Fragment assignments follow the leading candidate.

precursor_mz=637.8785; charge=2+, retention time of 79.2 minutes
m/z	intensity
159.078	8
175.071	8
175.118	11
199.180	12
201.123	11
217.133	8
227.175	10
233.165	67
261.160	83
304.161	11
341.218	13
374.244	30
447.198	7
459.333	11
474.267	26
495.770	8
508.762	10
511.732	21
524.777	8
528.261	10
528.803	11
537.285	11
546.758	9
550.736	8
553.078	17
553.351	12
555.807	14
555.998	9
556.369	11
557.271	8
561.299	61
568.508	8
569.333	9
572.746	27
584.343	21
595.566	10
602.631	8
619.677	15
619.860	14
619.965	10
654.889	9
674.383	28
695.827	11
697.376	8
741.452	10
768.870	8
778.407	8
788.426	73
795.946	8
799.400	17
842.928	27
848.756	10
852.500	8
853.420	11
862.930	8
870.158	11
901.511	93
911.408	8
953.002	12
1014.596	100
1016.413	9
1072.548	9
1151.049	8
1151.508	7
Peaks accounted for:
* 175.118 = y1 +R
* 304.161 = y2 +E
* 474.267 = y4 +GL
* 561.299 = y5 +S
* 674.383 = y6 +L
* 788.426 = y7 +N
* 901.511 = y8 +L
* 1014.596 = y9 +L
* 261.160 = b2 +FL
* 374.244 = b3 +L
* 584.343 = b5-NH3
* 233.165 = a2
* 199.180 = internal LL-CO
* 201.123 = internal LS
* 227.175 = internal LL
* 341.218 = internal LLN
Assignment: FLLLNLSGLER, probability 99%
Chemical formula: C59H99N15O16
Monoisotopic mass: 1273.7394 Da
Error: +2.4 ppm
Share of listed intensity explained: 56%
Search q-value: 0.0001
Protein match: Leucine rich repeat-containing protein (TGME49_222660, S8GJQ0)
Residues: 809-819
Taxon: Toxoplasma gondii
Neutral mass: 1273.742 Da
Order not shown by the fragments: F1-L2, G8-L9

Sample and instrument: The biological source of the sample is Toxoplasma gondii ME49. Sample details: extract: streptavidin enrichment of biotinylated proteins, in-gel tryptic digest. Enzyme: trypsin.